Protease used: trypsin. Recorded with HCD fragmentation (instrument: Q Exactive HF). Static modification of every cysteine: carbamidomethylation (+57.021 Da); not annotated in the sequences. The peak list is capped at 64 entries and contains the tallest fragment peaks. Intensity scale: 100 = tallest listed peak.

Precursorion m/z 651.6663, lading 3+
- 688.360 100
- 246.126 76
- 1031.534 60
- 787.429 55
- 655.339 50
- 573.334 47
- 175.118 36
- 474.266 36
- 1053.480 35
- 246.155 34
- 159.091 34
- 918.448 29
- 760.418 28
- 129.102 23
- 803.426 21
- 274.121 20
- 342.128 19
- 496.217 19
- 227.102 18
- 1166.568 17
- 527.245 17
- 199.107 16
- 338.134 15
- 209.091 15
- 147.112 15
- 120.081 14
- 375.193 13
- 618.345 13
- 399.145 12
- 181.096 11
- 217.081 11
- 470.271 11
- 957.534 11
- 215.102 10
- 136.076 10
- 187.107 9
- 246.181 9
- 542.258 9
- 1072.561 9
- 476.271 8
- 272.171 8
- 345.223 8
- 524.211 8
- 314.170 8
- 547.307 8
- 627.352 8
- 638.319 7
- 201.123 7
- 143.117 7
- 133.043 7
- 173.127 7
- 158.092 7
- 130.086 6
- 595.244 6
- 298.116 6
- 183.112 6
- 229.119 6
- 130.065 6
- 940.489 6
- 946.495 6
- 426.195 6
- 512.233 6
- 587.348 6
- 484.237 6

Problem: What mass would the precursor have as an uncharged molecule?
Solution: Multiplying (m/z − 1.00728) by 3 gives a neutral mass of 1951.977 Da.

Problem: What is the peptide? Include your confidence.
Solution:
1. KPDSNLPEDGLVDVVEAR (confidence 99%)

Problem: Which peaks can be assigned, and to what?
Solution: y1-NH3 = 158.092, y1 = 175.118, int VD-CO = 187.107, int PE-CO = 199.107, int VE-CO = 201.123, int PE-H2O = 209.091, int VD = 215.102, int PE = 227.102, int VE = 229.119, y2 = 246.155, int VDV = 314.170, int PED = 342.128, y3 = 375.193, y4 = 474.266, int PEDGL = 512.233, b10^2+ = 527.245, b5 = 542.258, y5 = 573.334, b6-NH3 = 638.319, b6 = 655.339, y6 = 688.360, y7 = 787.429, y9 = 957.534, b10 = 1053.480, y10 = 1072.561, b11 = 1166.568

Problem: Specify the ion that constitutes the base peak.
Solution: The m/z 688.360 peak is y6, meaning the last 6 residues (DVVEAR), charge 1+.